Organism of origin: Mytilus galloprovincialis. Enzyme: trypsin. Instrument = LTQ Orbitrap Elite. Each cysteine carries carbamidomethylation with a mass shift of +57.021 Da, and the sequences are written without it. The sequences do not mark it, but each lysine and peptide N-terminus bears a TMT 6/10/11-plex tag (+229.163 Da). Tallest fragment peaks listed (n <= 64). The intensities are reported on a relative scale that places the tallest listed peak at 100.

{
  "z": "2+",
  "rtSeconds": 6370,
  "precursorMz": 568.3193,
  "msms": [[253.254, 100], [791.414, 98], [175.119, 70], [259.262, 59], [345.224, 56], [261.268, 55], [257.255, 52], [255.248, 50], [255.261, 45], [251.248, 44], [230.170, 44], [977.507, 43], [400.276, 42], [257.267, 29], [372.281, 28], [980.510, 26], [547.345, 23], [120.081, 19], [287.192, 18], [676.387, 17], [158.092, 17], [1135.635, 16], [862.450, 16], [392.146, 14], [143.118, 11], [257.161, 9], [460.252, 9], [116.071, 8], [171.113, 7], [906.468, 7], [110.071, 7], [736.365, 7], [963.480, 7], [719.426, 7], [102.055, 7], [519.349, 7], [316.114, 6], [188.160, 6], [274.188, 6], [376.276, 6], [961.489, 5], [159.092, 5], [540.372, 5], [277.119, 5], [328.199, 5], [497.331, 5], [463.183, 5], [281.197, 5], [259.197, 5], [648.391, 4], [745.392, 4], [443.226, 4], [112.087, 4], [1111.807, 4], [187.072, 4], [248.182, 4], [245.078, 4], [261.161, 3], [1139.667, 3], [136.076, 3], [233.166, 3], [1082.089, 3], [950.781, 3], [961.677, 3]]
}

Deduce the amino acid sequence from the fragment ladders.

With m/z 568.3193 and charge 2+, the precursor has a neutral mass of 1134.624 Da.

y ladder as read from the C-terminus, with water plus a proton (19.018) as the base:
y1 175.119: +156.101 = R
y2 274.188: +99.069 = V
y3 345.224: +71.036 = A
y4 460.252: +115.028 = D
y6 736.365: +276.113 = maybe E + F; order not shown
Beyond the last y ion, up to the whole peptide (MH+): 399.27 = maybe A + V, or G + L/I, after taking off the terminal +229.16; order not shown

For the b series, read from the N-terminus and start from a proton (1.007):
b1 287.192: +286.185 = G with the terminal +229.16
b2 400.276: +113.084 = L/I
b3 547.345: +147.069 = F
b4 676.387: +129.042 = E
b5 791.414: +115.027 = D
b6 862.450: +71.036 = A
Final b -> MH+ less water: 255.17 = maybe R + V; order not shown

The peptide comes out as GLFEDAVR, calculated mass 1134.624 Da. The masses do not tell L from I, so that choice is not read from the ladders.

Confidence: 0.99
Assignments: y1 = 175.119, y2 = 274.188, y3 = 345.224, y4 = 460.252, y6 = 736.365, b1 = 287.192, b2 = 400.276, b3 = 547.345, b4 = 676.387, b5 = 791.414, b6 = 862.450, y1-NH3 = 158.092, y2-NH3 = 257.161, y3-NH3 = 328.199, y4-NH3 = 443.226, a1 = 259.197, a2 = 372.281, a3 = 519.349, a4 = 648.391, parent = 1135.635, int EDA = 316.114, int FED = 392.146, int FEDA = 463.183, imm. E = 102.055, imm. R-NH3 = 112.087, imm. F = 120.081, intact tag = 230.170